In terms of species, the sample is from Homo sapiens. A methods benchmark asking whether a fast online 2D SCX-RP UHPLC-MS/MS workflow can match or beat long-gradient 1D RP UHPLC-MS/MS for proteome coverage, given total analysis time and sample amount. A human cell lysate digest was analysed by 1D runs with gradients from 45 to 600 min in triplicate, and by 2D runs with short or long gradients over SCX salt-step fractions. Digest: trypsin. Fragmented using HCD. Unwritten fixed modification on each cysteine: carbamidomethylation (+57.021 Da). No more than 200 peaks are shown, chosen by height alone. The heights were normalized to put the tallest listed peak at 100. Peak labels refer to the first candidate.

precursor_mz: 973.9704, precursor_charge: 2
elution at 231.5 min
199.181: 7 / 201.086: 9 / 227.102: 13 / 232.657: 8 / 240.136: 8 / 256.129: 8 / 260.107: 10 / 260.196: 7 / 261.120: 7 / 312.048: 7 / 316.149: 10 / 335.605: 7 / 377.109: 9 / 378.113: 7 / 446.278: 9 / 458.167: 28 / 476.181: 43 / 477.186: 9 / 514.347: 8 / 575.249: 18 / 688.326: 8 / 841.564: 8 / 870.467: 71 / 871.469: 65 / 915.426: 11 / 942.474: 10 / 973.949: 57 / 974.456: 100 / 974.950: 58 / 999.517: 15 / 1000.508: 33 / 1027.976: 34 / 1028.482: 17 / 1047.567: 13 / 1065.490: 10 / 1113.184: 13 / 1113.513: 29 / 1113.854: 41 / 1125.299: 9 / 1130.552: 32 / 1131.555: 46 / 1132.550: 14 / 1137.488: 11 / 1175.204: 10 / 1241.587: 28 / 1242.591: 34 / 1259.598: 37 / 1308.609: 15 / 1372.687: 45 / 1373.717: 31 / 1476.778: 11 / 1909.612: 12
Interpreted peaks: 260.196 is y2; 870.467 is y8; 999.517 is y9; 1130.552 is y10; 1259.598 is y11; 1372.687 is y12; 260.107 is b2; 476.181 is b4; 575.249 is b5; 688.326 is b6; 1113.513 is y10-NH3; 1241.587 is y11-H2O; 1242.591 is y11-NH3; 915.426 is y16-H2O++; 458.167 is b4-H2O; 227.102 is EP internal; 316.149 is SEV internal; 377.109 is CSE internal; 477.186 is b4 isotope; 871.469 is y8 isotope
Possible identities:
- VCSEVLQ(deam)MEPDNVNALK [0.99]
Modified residues: deamidation on Q7
Precursor error: +7.0 ppm
Protein: DnaJ homolog subfamily C member 3 (DNAJC3, Q13217)
Species: Homo sapiens